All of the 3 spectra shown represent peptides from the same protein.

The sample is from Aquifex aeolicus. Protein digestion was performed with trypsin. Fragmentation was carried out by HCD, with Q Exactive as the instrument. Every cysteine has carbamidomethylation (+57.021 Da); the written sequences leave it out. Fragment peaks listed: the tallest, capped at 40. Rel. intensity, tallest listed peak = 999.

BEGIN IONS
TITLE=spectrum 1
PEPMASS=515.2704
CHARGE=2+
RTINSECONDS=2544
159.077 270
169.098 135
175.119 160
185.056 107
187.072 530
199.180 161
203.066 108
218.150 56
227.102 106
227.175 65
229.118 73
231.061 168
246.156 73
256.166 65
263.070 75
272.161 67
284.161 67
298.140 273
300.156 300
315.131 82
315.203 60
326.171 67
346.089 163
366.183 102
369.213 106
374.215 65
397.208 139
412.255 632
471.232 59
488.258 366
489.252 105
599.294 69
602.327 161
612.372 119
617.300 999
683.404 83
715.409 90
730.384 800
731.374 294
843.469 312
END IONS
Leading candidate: ADQIIENAR
Estimated confidence: 0.99
Annotated peaks: 159.08 a2, 175.12 y1, 187.07 b2, 246.16 y2, 315.13 b3, 471.23 y4-H2O, 602.33 y5, 715.41 y6, 843.47 y7

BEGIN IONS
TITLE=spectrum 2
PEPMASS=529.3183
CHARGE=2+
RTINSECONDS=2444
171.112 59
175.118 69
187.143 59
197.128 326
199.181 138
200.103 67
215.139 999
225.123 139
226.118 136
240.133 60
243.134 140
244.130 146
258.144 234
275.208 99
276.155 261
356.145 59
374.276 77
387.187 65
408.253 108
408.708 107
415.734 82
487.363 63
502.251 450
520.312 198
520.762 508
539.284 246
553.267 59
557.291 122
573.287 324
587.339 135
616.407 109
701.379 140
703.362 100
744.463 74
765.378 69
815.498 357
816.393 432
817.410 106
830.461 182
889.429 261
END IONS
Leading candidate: EIAQEIVKK
Estimated confidence: 0.99
Annotated peaks: 215.14 a2, 225.12 b2-H2O, 243.13 b2, 275.21 y2, 374.28 y3, 408.25 y7²⁺, 487.36 y4, 520.31 p-H2O²⁺, 553.27 b5-H2O, 616.41 y5, 744.46 y6, 815.50 y7

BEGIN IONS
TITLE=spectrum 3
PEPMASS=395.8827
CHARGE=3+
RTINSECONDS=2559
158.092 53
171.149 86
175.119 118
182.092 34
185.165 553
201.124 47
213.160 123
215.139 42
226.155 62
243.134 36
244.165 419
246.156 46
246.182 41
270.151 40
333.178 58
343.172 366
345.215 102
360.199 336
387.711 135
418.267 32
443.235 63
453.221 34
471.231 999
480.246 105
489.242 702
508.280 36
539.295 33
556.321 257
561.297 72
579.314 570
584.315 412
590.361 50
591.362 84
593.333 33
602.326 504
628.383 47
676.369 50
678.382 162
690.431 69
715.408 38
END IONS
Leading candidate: RADQIIENAR
Estimated confidence: 0.99
Annotated peaks: 158.09 y1-NH3, 175.12 y1, 215.14 int(IE-CO), 243.13 int(IE), 246.16 y2, 343.17 b3, 360.20 y3, 443.24 a4, 453.22 b4-H2O, 471.23 b4, 489.24 y4, 556.32 a5, 584.32 b5, 602.33 y5, 715.41 y6

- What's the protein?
  ATP synthase subunit b (atpF, O67525).

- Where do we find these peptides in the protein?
  RADQIIENAR (75-84), ADQIIENAR (76-84), EIAQEIVKK (130-138).

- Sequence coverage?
  That is 19 of 144 residues, so 13%.